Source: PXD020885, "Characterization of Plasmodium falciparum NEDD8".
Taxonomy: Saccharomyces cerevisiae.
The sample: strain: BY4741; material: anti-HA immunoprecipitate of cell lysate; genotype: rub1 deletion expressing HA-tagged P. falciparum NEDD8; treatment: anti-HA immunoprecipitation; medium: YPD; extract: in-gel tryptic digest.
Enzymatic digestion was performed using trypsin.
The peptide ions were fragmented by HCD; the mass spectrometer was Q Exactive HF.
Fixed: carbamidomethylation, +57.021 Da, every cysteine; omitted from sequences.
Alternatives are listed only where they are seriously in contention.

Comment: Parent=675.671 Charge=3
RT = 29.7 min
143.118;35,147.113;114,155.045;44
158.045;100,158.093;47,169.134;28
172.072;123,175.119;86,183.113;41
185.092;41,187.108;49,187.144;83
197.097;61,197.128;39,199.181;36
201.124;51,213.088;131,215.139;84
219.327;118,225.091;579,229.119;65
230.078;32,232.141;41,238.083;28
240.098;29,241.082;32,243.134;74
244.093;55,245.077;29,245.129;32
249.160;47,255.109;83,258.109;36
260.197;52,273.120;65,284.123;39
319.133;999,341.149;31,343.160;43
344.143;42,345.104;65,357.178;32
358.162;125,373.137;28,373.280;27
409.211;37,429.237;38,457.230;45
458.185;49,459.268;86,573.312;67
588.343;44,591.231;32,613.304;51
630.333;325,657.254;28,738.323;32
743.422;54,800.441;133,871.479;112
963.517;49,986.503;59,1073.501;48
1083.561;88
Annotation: 175.119 = y1, 232.141 = y2, 459.268 = y5, 573.312 = y6, 630.333 = y7, 743.422 = y8, 800.441 = y9, 871.479 = y10, 986.503 = y11, 1083.561 = y12, 243.134 = b2, 358.162 = b3, 457.230 = b4, 158.093 = y1-NH3, 613.304 = y7-NH3, 215.139 = a2, 429.237 = a4, 244.093 = int DAG, 284.123 = int PDA, 341.149 = int PDAG, 357.178 = int LDQ, 373.137 = int DQE
Potential peptides:
* LEDVLDQEPDAGLGNGGLGR	99%
Modifications: none
Monoisotopic mass: 2023.9811 Da